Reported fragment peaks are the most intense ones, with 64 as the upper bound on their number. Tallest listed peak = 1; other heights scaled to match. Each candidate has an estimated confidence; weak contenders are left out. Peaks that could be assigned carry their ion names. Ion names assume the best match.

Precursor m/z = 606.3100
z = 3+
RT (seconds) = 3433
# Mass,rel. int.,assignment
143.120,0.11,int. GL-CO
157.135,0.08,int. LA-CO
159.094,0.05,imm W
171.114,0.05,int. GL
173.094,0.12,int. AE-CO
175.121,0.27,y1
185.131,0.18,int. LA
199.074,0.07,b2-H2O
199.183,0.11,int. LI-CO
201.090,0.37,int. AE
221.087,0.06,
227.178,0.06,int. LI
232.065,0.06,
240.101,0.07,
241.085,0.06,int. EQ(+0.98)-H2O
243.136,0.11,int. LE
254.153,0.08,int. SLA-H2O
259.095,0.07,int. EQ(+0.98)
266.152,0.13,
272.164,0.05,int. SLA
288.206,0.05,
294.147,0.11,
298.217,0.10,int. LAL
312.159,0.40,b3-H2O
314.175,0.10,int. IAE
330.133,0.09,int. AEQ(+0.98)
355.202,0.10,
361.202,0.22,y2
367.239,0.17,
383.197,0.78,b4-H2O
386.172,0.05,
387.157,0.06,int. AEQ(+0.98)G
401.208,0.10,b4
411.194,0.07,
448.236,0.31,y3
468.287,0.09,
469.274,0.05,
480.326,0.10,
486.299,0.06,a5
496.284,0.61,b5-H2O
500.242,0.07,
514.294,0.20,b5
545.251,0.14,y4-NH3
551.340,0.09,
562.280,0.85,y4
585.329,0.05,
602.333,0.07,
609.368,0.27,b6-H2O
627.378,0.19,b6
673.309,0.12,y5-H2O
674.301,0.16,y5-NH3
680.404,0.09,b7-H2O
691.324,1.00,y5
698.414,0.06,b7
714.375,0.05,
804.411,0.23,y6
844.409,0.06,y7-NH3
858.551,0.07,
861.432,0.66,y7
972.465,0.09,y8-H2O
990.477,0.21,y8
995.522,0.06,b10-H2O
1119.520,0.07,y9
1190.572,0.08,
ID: ESLALIAEQ(+0.98)GLENSWR (very high, 99%)
Molecular formula: C79H125N21O28; Error: +4.3 ppm; Intensity explained: 85%; Backbone bonds with an ion: 12 of 15; Protein: Alanine--glyoxylate aminotransferase (AGXT, P21549); Organism: Homo sapiens; Observed mass: 1815.908 Da; Residues the ladder does not order: E1-A4

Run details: The sample is from Homo sapiens. Protein digestion was performed with trypsin. Fragmentation | HCD.